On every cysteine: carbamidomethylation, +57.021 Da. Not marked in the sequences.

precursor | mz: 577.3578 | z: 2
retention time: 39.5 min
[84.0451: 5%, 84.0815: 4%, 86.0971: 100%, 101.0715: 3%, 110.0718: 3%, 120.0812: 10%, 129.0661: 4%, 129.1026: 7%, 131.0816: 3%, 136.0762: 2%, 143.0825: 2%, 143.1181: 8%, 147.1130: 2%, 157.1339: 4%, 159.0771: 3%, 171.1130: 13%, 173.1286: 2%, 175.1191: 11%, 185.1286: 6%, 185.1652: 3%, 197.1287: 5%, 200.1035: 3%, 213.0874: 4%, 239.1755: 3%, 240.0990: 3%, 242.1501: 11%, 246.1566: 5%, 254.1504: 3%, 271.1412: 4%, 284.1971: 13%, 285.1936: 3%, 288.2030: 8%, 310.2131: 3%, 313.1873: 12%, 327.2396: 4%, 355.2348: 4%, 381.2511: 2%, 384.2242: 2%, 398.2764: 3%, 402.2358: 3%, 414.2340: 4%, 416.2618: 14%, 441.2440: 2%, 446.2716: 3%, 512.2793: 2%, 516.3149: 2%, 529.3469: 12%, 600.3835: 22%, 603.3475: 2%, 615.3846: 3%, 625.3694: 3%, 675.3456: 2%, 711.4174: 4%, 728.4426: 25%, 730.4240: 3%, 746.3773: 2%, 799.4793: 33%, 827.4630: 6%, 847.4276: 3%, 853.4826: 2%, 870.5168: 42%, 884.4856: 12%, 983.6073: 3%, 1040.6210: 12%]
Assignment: IGIAAQALGIAR [99%]
PTMs: none | Error: +2.7 ppm | Share of listed intensity explained: 75% | Bond coverage: 10 of 11 | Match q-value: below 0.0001 | Observed mass: 1152.701 Da | Order taken from the database: G9-I10
Fragment assignments: y1 (175.1191), y2 (246.1566), y4 (416.2618), y5 (529.3469), y6 (600.3835), y7 (728.4426), y8 (799.4793), y9 (870.5168), y10 (983.6073), y11 (1040.6210), b2 (171.1130), b3 (284.1971), b4 (355.2348), b7 (625.3694), y7-NH3 (711.4174), y9-NH3 (853.4826), a2 (143.1181), a4 (327.2396), internal AA (143.0825), internal IA-CO (157.1339), internal IA (185.1286), internal AQ (200.1035), internal GIA (242.1501), internal AAQ (271.1412), internal QAL (313.1873), internal IAAQ (384.2242), Imm-Q-NH3 (84.0451), Imm-L/I (86.0971), Imm-Q (101.0715)

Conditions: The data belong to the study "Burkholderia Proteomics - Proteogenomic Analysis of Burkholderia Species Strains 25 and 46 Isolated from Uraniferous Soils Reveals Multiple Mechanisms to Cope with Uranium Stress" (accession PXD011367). Organism(s): Burkholderia sp. H5.7(2011). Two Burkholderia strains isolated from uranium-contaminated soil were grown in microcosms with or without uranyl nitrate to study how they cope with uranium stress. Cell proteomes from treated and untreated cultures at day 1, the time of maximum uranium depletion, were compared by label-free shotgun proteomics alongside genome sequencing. Recorded for this sample: strain: SRS-46; genome: SAMN08567954; material: cells; treatment: untreated (no uranium); dose: 0 µM uranium; time: 1 day; medium: 4 M medium with 0.04% yeast extract. The protease here was trypsin. For these measurements the instrument was Q Exactive.